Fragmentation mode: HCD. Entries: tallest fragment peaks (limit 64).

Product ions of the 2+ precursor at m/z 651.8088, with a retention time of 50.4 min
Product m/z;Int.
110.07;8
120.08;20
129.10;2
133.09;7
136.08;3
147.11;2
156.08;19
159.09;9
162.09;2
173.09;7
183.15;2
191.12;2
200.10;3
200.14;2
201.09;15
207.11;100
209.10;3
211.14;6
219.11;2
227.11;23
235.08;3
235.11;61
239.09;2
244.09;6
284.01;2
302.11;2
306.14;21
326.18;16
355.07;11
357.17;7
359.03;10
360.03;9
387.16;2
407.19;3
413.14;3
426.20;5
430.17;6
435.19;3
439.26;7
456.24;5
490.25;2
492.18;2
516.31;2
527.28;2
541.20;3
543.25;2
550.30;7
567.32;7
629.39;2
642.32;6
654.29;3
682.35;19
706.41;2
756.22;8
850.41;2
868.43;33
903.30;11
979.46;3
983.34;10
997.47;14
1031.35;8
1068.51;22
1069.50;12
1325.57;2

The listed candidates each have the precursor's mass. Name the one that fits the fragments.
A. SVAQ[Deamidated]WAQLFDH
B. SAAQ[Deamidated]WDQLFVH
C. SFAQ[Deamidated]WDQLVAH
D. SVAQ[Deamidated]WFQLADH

C = SFAQ[Deamidated]WDQLVAH. b and y ions matched: 1 for A, 1 for B, 12 for C and 1 for D.

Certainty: secure
Fragment annotation: y1 at 156.08; y2 at 227.11; y3 at 326.18; y4 at 439.26; y5 at 567.32; y6 at 682.35; y7 at 868.43; y8 at 997.47; y9 at 1068.51; b2 at 235.11; b3 at 306.14; b4 at 435.19; y2-H2O at 209.10; y5-NH3 at 550.30; y7-NH3^2+ at 426.20; y8-H2O at 979.46; a2 at 207.11; a4 at 407.19; internal-AQ[Deamidated]-CO at 173.09; internal-FA-CO at 191.12; internal-AQ[Deamidated] at 201.09; internal-FA at 219.11; internal-DQ at 244.09; internal-WD at 302.11; internal-DQL at 357.17; internal-AQ[Deamidated]W at 387.16; internal-WDQ at 430.17; internal-DQLV at 456.24; internal-WDQL at 543.25; Imm-H at 110.07; Imm-F at 120.08; Imm-W at 159.09